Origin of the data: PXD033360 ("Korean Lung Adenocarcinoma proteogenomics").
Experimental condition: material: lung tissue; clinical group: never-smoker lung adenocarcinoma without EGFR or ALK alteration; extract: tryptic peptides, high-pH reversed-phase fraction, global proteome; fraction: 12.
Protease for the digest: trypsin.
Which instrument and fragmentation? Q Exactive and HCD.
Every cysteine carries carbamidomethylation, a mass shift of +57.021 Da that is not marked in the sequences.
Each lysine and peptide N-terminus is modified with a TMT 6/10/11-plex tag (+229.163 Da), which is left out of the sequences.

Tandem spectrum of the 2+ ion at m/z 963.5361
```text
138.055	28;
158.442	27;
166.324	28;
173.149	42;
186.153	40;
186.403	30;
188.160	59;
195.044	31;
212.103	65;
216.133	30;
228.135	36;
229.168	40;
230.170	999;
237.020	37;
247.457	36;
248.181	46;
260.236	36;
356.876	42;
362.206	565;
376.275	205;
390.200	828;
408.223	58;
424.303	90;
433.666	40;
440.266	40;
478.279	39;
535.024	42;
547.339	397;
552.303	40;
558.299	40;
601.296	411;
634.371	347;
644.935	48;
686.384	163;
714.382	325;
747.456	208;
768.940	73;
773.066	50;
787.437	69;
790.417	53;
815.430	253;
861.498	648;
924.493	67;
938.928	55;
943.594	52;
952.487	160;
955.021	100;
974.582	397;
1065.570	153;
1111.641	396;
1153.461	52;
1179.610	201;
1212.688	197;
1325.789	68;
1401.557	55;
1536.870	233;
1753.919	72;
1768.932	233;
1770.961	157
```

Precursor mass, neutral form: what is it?
1925.058 Da; that is (m/z − 1.00728) times 2.

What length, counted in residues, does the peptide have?
13 residues in total.

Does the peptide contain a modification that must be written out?
Negative.

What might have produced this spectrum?
- CPNLTHLNLSGNK, probability 0.99

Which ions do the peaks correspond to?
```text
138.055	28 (unassigned);
158.442	27 (unassigned);
166.324	28 (unassigned);
173.149	42 (unassigned);
186.153	40 (unassigned);
186.403	30 (unassigned);
188.160	59 (unassigned);
195.044	31 (unassigned);
212.103	65 (internal PN);
216.133	30 (unassigned);
228.135	36 (internal NL);
229.168	40 (unassigned);
230.170	999 (intact tag);
237.020	37 (unassigned);
247.457	36 (unassigned);
248.181	46 (unassigned);
260.236	36 (unassigned);
356.876	42 (unassigned);
362.206	565 (a1);
376.275	205 (y1);
390.200	828 (b1);
408.223	58 (unassigned);
424.303	90 (unassigned);
433.666	40 (unassigned);
440.266	40 (unassigned);
478.279	39 (internal HLNL);
535.024	42 (unassigned);
547.339	397 (y3);
552.303	40 (unassigned);
558.299	40 (unassigned);
601.296	411 (b3);
634.371	347 (y4);
644.935	48 (unassigned);
686.384	163 (a4);
714.382	325 (b4);
747.456	208 (y5);
768.940	73 (y12++);
773.066	50 (unassigned);
787.437	69 (a5);
790.417	53 (unassigned);
815.430	253 (b5);
861.498	648 (y6);
924.493	67 (a6);
938.928	55 (unassigned);
943.594	52 (unassigned);
952.487	160 (b6);
955.021	100 (precursor-NH3++);
974.582	397 (y7);
1065.570	153 (b7);
1111.641	396 (y8);
1153.461	52 (unassigned);
1179.610	201 (b8);
1212.688	197 (y9);
1325.789	68 (unassigned);
1401.557	55 (unassigned);
1536.870	233 (y12);
1753.919	72 (unassigned);
1768.932	233 (unassigned);
1770.961	157 (unassigned)
```

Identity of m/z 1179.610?
The signal at m/z 1179.610 is annotated b8: the first 8 residues (CPNLTHLN), charge 1+.

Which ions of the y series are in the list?
y1, y3, y4, y5, y6, y7, y8, y9 and y12.

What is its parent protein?
Acidic leucine-rich nuclear phosphoprotein 32 family member A (ANP32A, P39687), residues 87 to 99.

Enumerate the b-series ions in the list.
b1, b3, b4, b5, b6, b7 and b8.